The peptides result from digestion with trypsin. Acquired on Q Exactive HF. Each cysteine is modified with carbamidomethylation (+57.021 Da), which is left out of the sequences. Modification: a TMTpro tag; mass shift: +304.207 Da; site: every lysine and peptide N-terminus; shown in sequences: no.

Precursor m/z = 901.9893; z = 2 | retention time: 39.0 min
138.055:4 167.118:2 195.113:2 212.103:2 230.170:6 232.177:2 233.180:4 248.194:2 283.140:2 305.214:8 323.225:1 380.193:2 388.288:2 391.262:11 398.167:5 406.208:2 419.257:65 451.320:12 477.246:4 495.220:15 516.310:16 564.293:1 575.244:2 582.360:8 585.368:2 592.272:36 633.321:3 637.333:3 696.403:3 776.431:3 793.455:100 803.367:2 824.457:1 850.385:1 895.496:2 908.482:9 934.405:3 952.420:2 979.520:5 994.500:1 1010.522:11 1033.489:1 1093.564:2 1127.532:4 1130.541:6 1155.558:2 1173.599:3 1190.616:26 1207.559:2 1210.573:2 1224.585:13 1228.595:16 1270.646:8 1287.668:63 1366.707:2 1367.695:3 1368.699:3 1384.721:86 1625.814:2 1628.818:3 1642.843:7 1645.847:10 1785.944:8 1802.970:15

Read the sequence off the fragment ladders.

Precursor at m/z 901.9893 and 2+, hence neutral mass 1801.964 Da.

y series, C-terminal end first, starting from the mass of water plus a proton (19.018):
y1 451.320: +432.302 = K(+304.21)
y2 582.360: +131.040 = M
y3 696.403: +114.043 = N
y4 793.455: +97.052 = P
y5 908.482: +115.027 = D
y6 979.520: +71.038 = A
y7 1093.564: +114.044 = N
y8 1190.616: +97.052 = P
y9 1287.668: +97.052 = P
y10 1384.721: +97.053 = P
Whole peptide (MH+) minus the last y ion: 418.25 = N with the terminal +304.21

b ions read from the N-terminal end; the starting point is a proton (1.007):
b1 419.257: +418.250 = N with the terminal +304.21
b2 516.310: +97.053 = P
b 824.457: +308.147 = a gap that this step does not resolve
b 895.496: +71.039 = A
b 1010.522: +115.026 = D

This spectrum was matched to NPPPNADPNMK, which has a computed mass of 1801.964 Da.

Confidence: 0.99
Peak assignments: int. PP-CO (167.12) | int. PP (195.11) | int. PN (212.10) | int. PNA (283.14) | tag ion (305.21) | int. PPNA (380.19) | a1 (391.26) | int. PNAD (398.17) | int. PPPN (406.21) | b1 (419.26) | y1 (451.32) | int. PPPNA (477.25) | int. PPNAD (495.22) | b2 (516.31) | y2 (582.36) | a3 (585.37) | int. PPPNAD (592.27) | y3 (696.40) | y4-NH3 (776.43) | y4 (793.46) | b5 (824.46) | b6 (895.50) | y5 (908.48) | y6 (979.52) | b7 (1010.52) | y7 (1093.56) | y8-NH3 (1173.60) | y8 (1190.62) | y9-NH3 (1270.65) | y9 (1287.67) | y10-H2O (1366.71) | y10-NH3 (1367.70) | y10-NH3 13C (1368.70) | y10 (1384.72) | precursor (1802.97)